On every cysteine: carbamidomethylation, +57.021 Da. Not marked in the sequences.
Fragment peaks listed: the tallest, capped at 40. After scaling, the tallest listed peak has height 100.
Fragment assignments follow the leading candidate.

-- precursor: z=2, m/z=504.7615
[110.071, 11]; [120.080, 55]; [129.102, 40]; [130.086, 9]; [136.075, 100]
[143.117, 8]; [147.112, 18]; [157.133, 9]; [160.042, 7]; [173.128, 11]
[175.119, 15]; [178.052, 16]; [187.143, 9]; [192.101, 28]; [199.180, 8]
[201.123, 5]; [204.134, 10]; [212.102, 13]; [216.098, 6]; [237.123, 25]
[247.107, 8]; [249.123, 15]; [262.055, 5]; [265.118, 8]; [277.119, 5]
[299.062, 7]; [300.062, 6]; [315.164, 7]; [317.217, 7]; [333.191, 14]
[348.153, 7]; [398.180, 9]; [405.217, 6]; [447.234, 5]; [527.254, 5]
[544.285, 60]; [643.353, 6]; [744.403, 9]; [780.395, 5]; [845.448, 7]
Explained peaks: {"147.112": "y1 +K", "333.191": "y2 +W", "447.234": "y3 +N", "544.285": "y4 +P", "643.353": "y5 +V", "744.403": "y6 +T", "845.448": "y7 +T", "265.118": "b2 +YT", "129.102": "y1-H2O", "130.086": "y1-NH3", "527.254": "y4-NH3", "247.107": "b2-H2O", "348.153": "b3-H2O", "237.123": "a2", "173.128": "int(TV-CO)", "201.123": "int(TV)", "212.102": "int(PN)", "398.180": "int(PNW)", "136.075": "immonium Y"}
Candidate peptides: {"YTTVPNWK": "99%"}
Mods: none | Monoisotopic mass: 1007.5076 Da | Error: +0.8 ppm | Backbone bonds with an ion: 7 of 7 | Order not shown by the fragments: none

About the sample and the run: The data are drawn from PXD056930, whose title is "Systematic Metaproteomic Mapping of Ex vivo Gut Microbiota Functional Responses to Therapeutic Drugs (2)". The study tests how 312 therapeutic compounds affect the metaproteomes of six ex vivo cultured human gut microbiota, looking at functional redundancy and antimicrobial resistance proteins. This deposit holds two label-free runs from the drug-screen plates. Recorded for this sample: organism: human gut metagenome; material: feces (ex vivo cultured gut microbiota). For digestion, trypsin was used. Peptides were fragmented with HCD and the spectra were recorded on Orbitrap Exploris 480.